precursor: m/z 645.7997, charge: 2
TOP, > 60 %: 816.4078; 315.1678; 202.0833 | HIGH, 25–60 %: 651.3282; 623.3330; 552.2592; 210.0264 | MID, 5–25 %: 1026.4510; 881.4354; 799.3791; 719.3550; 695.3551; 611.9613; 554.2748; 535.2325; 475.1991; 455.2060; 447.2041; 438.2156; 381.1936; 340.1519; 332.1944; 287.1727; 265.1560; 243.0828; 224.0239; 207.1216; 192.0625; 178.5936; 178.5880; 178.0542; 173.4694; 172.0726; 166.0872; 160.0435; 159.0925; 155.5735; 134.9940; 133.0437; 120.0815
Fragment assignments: y7 at 816.4078 | b2 at 202.0833 | b3 at 315.1678 | int(PPWGN) at 552.2592 | int(PPWGNV) at 651.3282 | imm. F at 120.0815 | y1 at 166.0872 | imm. W at 159.0925 | int(PPW) at 381.1936 | int(GN) at 172.0726 | y6 at 719.3550 | b4 at 475.1991 | y2 at 265.1560 | a3 at 287.1727 | imm. C(cam) at 133.0437 | b9 at 1026.4510 | int(PWGNV) at 554.2748 | y7-NH3 at 799.3791 | a4 at 447.2041 | int(PPWG) at 438.2156 | int(PWGN) at 455.2060
Proposed sequence: SNLC(+57.02)PPWGNVF
How sure: 99%
Other candidates: none
Modified residues: carbamidomethylation on C4; Elemental formula: C59H83N15O16S; Matched intensity: 70%; Cleavages seen: 6 of 10; Measured neutral mass: 1289.585 Da; Residues whose order the peaks leave open: S1-N2, P6-N9

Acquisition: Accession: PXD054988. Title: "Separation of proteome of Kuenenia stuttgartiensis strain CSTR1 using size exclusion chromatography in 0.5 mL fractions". Sample species: Candidatus Kuenenia stuttgartensis. The sample: run type: fraction series; strain: CSTR1; material: cell extract; extract: size exclusion fraction F3 (0.5 mL); fraction: F3. The protease used was trypsin. Which instrument and fragmentation? Orbitrap Fusion and HCD.